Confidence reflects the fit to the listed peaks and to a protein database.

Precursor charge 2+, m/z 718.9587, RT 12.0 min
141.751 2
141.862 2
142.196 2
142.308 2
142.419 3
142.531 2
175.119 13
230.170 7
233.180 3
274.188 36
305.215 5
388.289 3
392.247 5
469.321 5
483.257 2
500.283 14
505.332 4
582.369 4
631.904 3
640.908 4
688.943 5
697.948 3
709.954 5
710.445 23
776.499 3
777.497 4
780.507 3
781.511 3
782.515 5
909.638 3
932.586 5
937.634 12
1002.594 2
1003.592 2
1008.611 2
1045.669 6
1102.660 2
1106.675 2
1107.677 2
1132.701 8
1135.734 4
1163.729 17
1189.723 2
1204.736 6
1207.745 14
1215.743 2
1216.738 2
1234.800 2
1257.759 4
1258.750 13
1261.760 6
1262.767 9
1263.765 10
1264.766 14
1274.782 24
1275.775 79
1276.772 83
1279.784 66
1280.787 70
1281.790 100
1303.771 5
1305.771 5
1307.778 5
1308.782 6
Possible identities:
1. [TMTpro]-SLK[TMTpro]PEVR: 0.95
Elemental formula: C52[13C]14H115N13[15N]4O17 | Precursor error: +1.4 ppm | Explained intensity: 21% | Bond coverage: 5 of 6 | Observed mass: 1435.903 Da | Residues the ladder does not order: P4-E5
Matched peaks: y1 (175.119), y2 (274.188), cleaved tag (305.215), b1 (392.247), y4-NH3 (483.257), y4 (500.283), b2 (505.332), b5++ (582.369), b6++ (631.904), prec-H2O++ (709.954), prec-NH3++ (710.445), a3 (909.638), y5 (932.586), b3 (937.634), y6 (1045.669), a5 (1135.734), b5 (1163.729)

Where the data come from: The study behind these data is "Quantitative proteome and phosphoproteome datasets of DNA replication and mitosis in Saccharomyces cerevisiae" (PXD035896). Species: Saccharomyces cerevisiae. Sample details: strain: W303; material: cells; genotype: wild type; medium: YEPD (yeast extract, peptone, glucose); method: TMT isobaric labelling. Digestion protease: trypsin. Peptide fragmentation: HCD.